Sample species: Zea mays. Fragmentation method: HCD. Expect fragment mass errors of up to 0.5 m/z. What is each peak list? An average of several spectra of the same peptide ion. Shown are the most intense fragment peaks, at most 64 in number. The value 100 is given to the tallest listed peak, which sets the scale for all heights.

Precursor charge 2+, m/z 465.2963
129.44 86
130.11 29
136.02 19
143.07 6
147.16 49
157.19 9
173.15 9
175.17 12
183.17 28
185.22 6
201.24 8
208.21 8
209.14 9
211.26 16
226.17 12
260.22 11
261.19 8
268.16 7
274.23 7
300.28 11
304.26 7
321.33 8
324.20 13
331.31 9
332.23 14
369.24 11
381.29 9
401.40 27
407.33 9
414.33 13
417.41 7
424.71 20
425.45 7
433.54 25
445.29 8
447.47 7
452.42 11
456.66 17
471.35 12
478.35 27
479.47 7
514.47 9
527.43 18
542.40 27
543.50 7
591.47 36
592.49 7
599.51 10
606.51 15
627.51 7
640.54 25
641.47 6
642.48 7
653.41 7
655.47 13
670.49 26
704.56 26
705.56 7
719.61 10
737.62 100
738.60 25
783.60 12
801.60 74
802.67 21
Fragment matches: 147.16: y(1) | 260.22: y(2) | 331.31: y(3) | 478.35: y(4) | 591.47: y(5) | 704.56: y(6) | 801.60: y(7) | 401.40: y(7)++ | 226.17: b(2) | 452.42: b(4) | 599.51: b(5) | 670.49: b(6) | 783.60: b(7) | 208.21: b(2)-H2O | 209.14: b(2)-NH3 | 321.33: b(3)-H2O | 653.41: b(6)-NH3 | 642.48: a(6) | 456.66: precursor-H2O++ | 479.47: y(4) 13C | 592.49: y(5) 13C | 705.56: y(6) 13C | 802.67: y(7) 13C
Assignment: KPLLM[Oxidation]AIK (prob. 0.99)
PTMs: oxidation on M5
Molecular formula: C43H80N10O10S
Share of listed intensity explained: 38%
Order taken from the database: none